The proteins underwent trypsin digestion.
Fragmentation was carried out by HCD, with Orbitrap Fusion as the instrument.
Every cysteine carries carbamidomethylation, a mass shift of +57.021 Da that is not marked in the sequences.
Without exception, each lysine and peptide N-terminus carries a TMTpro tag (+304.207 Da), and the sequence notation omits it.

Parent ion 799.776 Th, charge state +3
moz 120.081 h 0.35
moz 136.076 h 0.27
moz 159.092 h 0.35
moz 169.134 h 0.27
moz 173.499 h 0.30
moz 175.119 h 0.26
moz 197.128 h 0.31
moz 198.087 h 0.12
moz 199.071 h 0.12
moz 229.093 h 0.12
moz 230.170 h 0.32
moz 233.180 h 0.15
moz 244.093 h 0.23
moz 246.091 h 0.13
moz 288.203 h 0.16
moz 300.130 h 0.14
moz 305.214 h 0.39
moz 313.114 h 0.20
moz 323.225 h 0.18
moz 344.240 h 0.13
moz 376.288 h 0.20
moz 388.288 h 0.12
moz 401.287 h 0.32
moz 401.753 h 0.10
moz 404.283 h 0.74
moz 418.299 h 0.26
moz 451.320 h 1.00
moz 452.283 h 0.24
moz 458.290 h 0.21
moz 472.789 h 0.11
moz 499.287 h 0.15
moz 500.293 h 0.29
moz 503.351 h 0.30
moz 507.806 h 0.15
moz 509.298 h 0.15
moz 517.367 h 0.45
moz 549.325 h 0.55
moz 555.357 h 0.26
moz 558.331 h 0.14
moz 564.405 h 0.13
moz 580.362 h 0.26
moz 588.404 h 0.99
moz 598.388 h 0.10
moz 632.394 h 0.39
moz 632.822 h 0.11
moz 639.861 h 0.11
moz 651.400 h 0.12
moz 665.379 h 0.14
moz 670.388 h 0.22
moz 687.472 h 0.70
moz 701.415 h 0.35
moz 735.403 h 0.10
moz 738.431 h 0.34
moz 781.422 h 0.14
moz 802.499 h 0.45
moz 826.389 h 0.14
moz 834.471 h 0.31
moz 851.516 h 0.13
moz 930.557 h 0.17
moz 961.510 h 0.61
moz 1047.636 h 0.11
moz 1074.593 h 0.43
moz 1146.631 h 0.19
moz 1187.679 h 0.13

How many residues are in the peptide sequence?
Number of residues: 18.

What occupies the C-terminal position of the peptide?
Arginine [R].

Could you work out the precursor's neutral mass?
Computed: 2396.306 Da. Method: (m/z − 1.00728) × 3.

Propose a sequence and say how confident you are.
  VIAVDQSEILYQAM(ox)DIIR: 90%

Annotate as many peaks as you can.
175.12 -> y1 +R, 288.20 -> y2 +I, 401.29 -> y3 +I, 404.28 -> b1 +V, 517.37 -> b2 +I, 588.40 -> b3 +A, 687.47 -> b4 +V, 802.50 -> b5 +D, 930.56 -> b6 +Q, 1146.63 -> b8 +SE, 499.29 -> y4-NH3, 670.39 -> y6-CH4SO, 961.51 -> y8-CH4SO, 1074.59 -> y9-CH4SO, 1187.68 -> y10-CH4SO, 376.29 -> a1, 136.08 -> Y immonium, 305.21 -> cleaved tag

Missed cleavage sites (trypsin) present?
Missed sites: 0.